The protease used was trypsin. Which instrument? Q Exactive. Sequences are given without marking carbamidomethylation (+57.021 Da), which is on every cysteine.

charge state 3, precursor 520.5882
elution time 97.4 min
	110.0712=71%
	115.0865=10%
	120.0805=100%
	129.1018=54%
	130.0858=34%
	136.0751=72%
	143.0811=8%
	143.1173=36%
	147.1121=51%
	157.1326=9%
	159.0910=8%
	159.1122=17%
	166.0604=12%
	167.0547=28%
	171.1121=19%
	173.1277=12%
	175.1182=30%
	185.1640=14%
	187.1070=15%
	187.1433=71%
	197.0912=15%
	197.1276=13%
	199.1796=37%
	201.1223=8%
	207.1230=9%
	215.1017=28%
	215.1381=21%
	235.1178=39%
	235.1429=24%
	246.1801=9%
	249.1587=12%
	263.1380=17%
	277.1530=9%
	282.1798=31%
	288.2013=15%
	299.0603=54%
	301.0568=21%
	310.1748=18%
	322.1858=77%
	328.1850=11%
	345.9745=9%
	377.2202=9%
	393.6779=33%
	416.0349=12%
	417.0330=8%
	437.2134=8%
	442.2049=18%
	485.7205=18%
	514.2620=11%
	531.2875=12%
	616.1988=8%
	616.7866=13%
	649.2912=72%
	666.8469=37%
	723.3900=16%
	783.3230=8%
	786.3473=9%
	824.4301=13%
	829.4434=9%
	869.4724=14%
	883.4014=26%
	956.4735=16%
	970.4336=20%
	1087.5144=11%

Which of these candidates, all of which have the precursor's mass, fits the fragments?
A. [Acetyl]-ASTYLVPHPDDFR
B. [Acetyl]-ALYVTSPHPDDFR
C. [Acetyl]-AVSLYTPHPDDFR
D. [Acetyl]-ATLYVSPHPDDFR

Option: D; peptide: [Acetyl]-ATLYVSPHPDDFR.

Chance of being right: 0.99
Assigned peaks:
* 120.0805 = imm. F
* 322.1858 = y2
* 649.2912 = y5
* 136.0751 = imm. Y
* 187.1433 = internal TL-CO
* 110.0712 = imm. H
* 235.1178 = internal PH
* 393.6779 = y6²⁺
* 175.1182 = y1
* 215.1017 = b2
* 883.4014 = y7
* 235.1429 = internal YV-CO
* 215.1381 = internal TL
* 970.4336 = y8
* 442.2049 = y7²⁺
* 310.1748 = b3-H2O
* 485.7205 = y8²⁺
* 263.1380 = internal YV
* 187.1070 = a2
* 197.0912 = b2-H2O
* 616.7866 = y10²⁺
* 197.1276 = internal TL-H2O
* 249.1587 = internal LY-CO
* 328.1850 = b3
* 786.3473 = y6
* 207.1230 = internal PH-CO
* 277.1530 = internal LY
* 437.2134 = y3